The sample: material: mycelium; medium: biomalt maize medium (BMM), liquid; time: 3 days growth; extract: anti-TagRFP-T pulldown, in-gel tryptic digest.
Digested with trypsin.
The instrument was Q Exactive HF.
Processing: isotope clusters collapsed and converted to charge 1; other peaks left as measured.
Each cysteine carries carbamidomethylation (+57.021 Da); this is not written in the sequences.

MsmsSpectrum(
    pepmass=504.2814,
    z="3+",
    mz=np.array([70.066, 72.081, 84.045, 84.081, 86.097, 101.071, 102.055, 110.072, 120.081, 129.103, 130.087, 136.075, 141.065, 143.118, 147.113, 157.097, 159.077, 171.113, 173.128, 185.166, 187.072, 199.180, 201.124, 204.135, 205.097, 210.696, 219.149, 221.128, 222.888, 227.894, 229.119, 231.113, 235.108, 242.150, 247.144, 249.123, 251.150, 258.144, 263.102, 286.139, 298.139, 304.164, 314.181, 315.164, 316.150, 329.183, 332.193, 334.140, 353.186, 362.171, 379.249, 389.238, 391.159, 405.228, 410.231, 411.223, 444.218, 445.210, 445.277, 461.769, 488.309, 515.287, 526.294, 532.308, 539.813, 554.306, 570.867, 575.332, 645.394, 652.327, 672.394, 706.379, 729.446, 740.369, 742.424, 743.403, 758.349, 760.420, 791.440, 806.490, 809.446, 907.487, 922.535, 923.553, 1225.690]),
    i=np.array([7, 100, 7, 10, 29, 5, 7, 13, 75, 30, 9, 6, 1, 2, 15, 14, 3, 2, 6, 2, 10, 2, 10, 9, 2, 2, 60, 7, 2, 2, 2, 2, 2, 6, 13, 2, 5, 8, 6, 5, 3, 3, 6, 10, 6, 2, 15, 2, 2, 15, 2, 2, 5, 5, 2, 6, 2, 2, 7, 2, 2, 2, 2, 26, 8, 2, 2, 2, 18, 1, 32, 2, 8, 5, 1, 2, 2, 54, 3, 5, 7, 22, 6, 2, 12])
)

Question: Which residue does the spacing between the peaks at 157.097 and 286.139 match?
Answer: The observed gap, 129.042, agrees with the residue mass of glutamate (E), 129.043.

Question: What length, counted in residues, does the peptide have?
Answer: Length: 14 residues.

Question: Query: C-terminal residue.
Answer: Lysine, K.

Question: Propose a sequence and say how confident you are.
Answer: VGEFGVLHPSVLEK
Posterior probability: 0.99

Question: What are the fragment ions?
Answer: 70.066 (P immonium); 72.081 (V immonium); 84.045 (E-H2O immonium); 84.081 (K-NH3 immonium); 86.097 (L/I immonium); 102.055 (E immonium); 110.072 (H immonium); 120.081 (F immonium); 129.103 (a_2); 130.087 (y_1-NH3); 147.113 (y_1); 157.097 (b_2); 159.077 (internal GE-CO); 187.072 (internal GE); 205.097 (internal FG); 251.150 (internal LH); 258.144 (a_3); 286.139 (b_3); 304.164 (internal FGV); 334.140 (internal GEF); 389.238 (y_3); 391.159 (internal GEFG); 405.228 (y_7^2); 411.223 (b_8-H2O^2); 461.769 (y_8^2); 488.309 (y_4); 539.813 (y_10^2); 575.332 (y_5); 672.394 (y_6); 706.379 (y_13^2); 791.440 (y_7-H2O); 809.446 (y_7); 922.535 (y_8); 1225.690 (y_11)

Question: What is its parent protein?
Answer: phenylalanine--tRNA ligase (SMACR_05125, A0A8S8ZUV8), residues 577 to 590.